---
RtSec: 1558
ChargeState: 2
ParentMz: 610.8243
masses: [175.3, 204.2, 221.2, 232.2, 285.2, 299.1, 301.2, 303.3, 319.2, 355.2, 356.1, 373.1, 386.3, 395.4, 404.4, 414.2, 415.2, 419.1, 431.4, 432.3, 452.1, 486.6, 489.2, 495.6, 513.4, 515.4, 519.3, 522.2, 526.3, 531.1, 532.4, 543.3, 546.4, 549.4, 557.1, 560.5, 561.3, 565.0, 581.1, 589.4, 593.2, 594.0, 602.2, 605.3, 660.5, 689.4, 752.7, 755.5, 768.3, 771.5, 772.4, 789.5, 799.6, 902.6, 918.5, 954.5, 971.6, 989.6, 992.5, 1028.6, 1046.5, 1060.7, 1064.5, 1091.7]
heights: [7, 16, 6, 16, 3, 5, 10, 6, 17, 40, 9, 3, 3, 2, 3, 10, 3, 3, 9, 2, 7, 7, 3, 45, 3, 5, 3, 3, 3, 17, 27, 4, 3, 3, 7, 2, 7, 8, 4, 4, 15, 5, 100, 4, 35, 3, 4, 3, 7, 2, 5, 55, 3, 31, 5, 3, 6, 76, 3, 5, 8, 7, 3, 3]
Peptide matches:
#1 C(+57.02)ASLEKTKQR: confident, 99%
Molecular formula: C49H89N17O17S; Calculated monoisotopic mass: 1219.6343 Da; Error: -0.2 ppm; Bonds covered: 9 of 9; Neutral mass: 1219.634 Da
What each peak is: y1 175.3, a2 204.2, b2 232.2, y2-H2O 285.2, b3-H2O 301.2, y2 303.3, b3 319.2, y6²⁺ 395.4, b4-H2O 414.2, b4-H2O 13C 415.2, y3 431.4, b4 432.3, y8²⁺ 495.6, y9²⁺ 531.1, y4 532.4, b5-H2O 543.3, b5 561.3, precursor-H2O²⁺ 602.2, y5 660.5, b6 689.4, y6-H2O 771.5, y6 789.5, y7 902.6, b8 918.5, y8-H2O 971.6, y8 989.6, b9-H2O 1028.6, b9 1046.5, y9 1060.7

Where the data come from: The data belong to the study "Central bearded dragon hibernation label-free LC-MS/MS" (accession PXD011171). Sample organism: Pogona vitticeps. The study profiles transcriptome and proteome changes across the hibernation season in a reptile, the central bearded dragon. Brain, heart and skeletal muscle were taken from three male animals per time point; proteomics compared late hibernation with 2 months post-arousal using label-free quantification. Proteins were digested with trypsin. Spectra from Orbitrap Fusion Lumos. Fragments were measured at unit resolution, so match them within 0.5 m/z.